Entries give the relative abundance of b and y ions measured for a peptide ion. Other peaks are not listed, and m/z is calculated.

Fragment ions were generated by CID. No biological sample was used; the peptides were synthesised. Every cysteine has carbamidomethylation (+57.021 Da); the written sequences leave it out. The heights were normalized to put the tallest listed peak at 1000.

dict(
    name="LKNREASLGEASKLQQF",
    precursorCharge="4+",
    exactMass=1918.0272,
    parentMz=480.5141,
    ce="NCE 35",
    MZ=[166.09,171.45,214.46,238.14,242.19,267.15,294.14,323.85,332.19,356.71,366.87,375.71,390.55,400.22,419.56,422.20,456.77,462.26,485.28,499.95,504.26,512.33,521.94,535.29,549.80,585.32,585.32,604.32,628.83,639.84,641.37,663.38,692.88,704.36,712.41,749.42,750.41,813.45,821.45,839.43,877.48,903.48,969.55],
    abundance=[153,1,2,1,8,3,54,4,1,5,118,31,131,13,44,28,59,59,38,32,5,3,8,24,271,1000,1000,3,76,44,3,20,36,2,4,29,31,8,7,1,1,1,1],
    assignment=["y(1)","b(4)^3+","b(5)^3+","b(6)^3+","b(2)","b(7)^3+","y(2)","b(9)^3+","y(5)^2+","b(6)^2+","b(10)^3+","y(6)^2+","b(11)^3+","b(7)^2+","b(12)^3+","y(3)","b(8)^2+","b(13)^3+","b(9)^2+","b(14)^3+","y(9)^2+","b(4)","y(14)^3+","y(4)","b(10)^2+","b(11)^2+","b(16)^3+","y(11)^2+","b(12)^2+","y(12)^2+","b(5)","y(5)","b(13)^2+","y(13)^2+","b(6)","b(14)^2+","y(6)","b(15)^2+","y(7)","y(15)^2+","b(16)^2+","y(16)^2+","b(9)"]
)

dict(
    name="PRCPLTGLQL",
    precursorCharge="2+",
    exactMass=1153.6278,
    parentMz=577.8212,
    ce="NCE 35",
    MZ=[254.16,260.16,363.19,373.24,391.70,414.19,430.27,448.24,511.24,512.27,529.29,531.31,624.33,644.40,725.38,741.45,782.40,895.48,901.48,1023.54,1057.58],
    abundance=[55,85,13,18,22,49,30,78,32,1000,8,84,141,5,134,57,59,344,56,13,7],
    assignment=["b(2)","y(2)","b(6)^2+","y(3)","b(7)^2+","b(3)","y(4)","b(8)^2+","b(4)","b(9)^2+","y(9)^2+","y(5)","b(5)","y(6)","b(6)","y(7)","b(7)","b(8)","y(8)","b(9)","y(9)"]
)

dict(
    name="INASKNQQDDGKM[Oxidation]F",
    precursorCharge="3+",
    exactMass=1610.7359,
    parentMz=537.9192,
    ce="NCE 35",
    MZ=[166.09,221.11,228.13,257.65,299.17,307.14,313.12,314.67,364.65,378.70,386.20,428.68,441.22,442.73,492.71,498.24,500.25,549.73,557.76,586.27,613.27,613.78,628.34,650.32,657.29,692.81,723.84,728.29,749.83,756.40,856.35,884.46,984.41,999.49,1098.45,1114.51,1171.53,1299.63,1313.58],
    abundance=[11,1,180,1,60,2,19,8,8,27,9,22,5,36,22,57,84,23,20,3,171,171,8,51,276,1000,69,137,631,15,11,3,2,1,4,1,1,2,1],
    assignment=["y(1)","y(3)^2+","b(2)","b(5)^2+","b(3)","y(5)^2+","y(2)","b(6)^2+","y(6)^2+","b(7)^2+","b(4)","y(7)^2+","y(3)","b(8)^2+","y(8)^2+","y(4)","b(9)^2+","y(9)^2+","b(10)^2+","b(11)^2+","y(5)","y(10)^2+","b(6)","b(12)^2+","y(11)^2+","y(12)^2+","b(13)^2+","y(6)","y(13)^2+","b(7)","y(7)","b(8)","y(8)","b(9)","y(9)","b(10)","b(11)","b(12)","y(11)"]
)

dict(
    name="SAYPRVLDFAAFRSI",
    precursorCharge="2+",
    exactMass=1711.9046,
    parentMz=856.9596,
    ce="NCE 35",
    MZ=[322.14,375.24,394.23,406.23,463.74,522.30,525.27,560.79,575.29,593.34,596.31,664.38,674.36,696.39,747.90,777.92,787.45,791.41,811.45,813.44,902.47,926.47,1039.56,1049.54,1120.58,1138.63,1191.62,1294.73,1338.68,1391.78,1494.79],
    abundance=[4,10,1,1,3,15,4,8,21,70,31,29,21,60,187,47,34,71,963,42,1000,64,44,26,56,61,77,1,48,1,1],
    assignment=["b(3)","y(3)","b(7)^2+","y(7)^2+","y(8)^2+","y(4)","b(9)^2+","b(10)^2+","b(5)","y(5)","b(11)^2+","y(6)","b(6)","y(12)^2+","b(13)^2+","y(13)^2+","b(7)","b(14)^2+","y(7)","y(14)^2+","b(8)","y(8)","y(9)","b(9)","b(10)","y(10)","b(11)","y(11)","b(12)","y(12)","b(13)"]
)

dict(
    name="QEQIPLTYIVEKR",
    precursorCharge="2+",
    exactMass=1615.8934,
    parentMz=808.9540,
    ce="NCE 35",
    MZ=[258.11,303.21,386.17,404.24,432.26,499.25,511.31,531.32,559.83,596.30,616.37,644.41,680.40,709.39,810.44,908.52,973.50,1021.60,1086.58,1118.66,1185.65,1231.74,1314.69,1359.80,1442.79,1488.84],
    abundance=[30,123,91,4,25,78,6,33,140,10,18,46,80,17,1,56,16,29,18,1000,10,64,23,46,31,1],
    assignment=["b(2)","y(2)","b(3)","y(6)^2+","y(3)","b(4)","y(8)^2+","y(4)","y(9)^2+","b(5)","y(10)^2+","y(5)","y(11)^2+","b(6)","b(7)","y(7)","b(8)","y(8)","b(9)","y(9)","b(10)","y(10)","b(11)","y(11)","b(12)","y(12)"]
)

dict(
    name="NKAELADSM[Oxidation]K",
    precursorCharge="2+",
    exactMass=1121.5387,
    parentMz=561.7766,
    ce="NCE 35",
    MZ=[243.15,284.13,294.15,314.18,314.18,381.18,405.19,415.21,443.22,496.21,504.76,556.31,567.24,627.35,680.33,742.37,809.37,829.41,880.41,976.44,1008.50],
    abundance=[270,22,40,226,226,451,110,73,125,283,649,320,34,137,337,436,613,62,1000,191,32],
    assignment=["b(2)","y(5)^2+","y(2)","b(6)^2+","b(3)","y(3)","y(7)^2+","b(8)^2+","b(4)","y(4)","y(9)^2+","b(5)","y(5)","b(6)","y(6)","b(7)","y(7)","b(8)","y(8)","b(9)","y(9)"]
)

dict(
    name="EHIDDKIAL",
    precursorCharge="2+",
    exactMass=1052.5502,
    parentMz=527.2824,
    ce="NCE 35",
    MZ=[203.14,248.11,267.11,280.18,316.22,369.67,380.19,394.23,426.22,444.32,461.74,462.76,495.22,559.34,610.25,674.37,738.34,787.46,851.43,922.46,924.51],
    abundance=[362,6,453,2,56,17,371,13,91,201,748,489,390,243,79,790,124,1000,224,101,7],
    assignment=["y(2)","b(4)^2+","b(2)","y(5)^2+","y(3)","b(6)^2+","b(3)","y(7)^2+","b(7)^2+","y(4)","b(8)^2+","y(8)^2+","b(4)","y(5)","b(5)","y(6)","b(6)","y(7)","b(7)","b(8)","y(8)"]
)

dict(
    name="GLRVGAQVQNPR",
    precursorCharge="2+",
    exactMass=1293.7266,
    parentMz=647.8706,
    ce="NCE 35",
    MZ=[272.17,327.21,371.20,386.21,391.24,426.28,435.23,455.27,483.30,484.77,512.29,514.27,554.34,560.81,562.82,613.34,619.36,682.40,741.40,781.47,812.44,869.46,909.53,968.53,1023.57,1120.62,1237.71],
    abundance=[317,287,7,142,27,59,11,27,40,24,39,205,296,26,119,244,64,176,204,222,200,1000,370,835,817,88,1],
    assignment=["y(2)","b(3)","y(6)^2+","y(3)","b(8)^2+","b(4)","y(8)^2+","b(9)^2+","b(5)","y(9)^2+","b(10)^2+","y(4)","b(6)","b(11)^2+","y(10)^2+","y(5)","y(11)^2+","b(7)","y(6)","b(8)","y(7)","y(8)","b(9)","y(9)","b(10)","b(11)","y(11)"]
)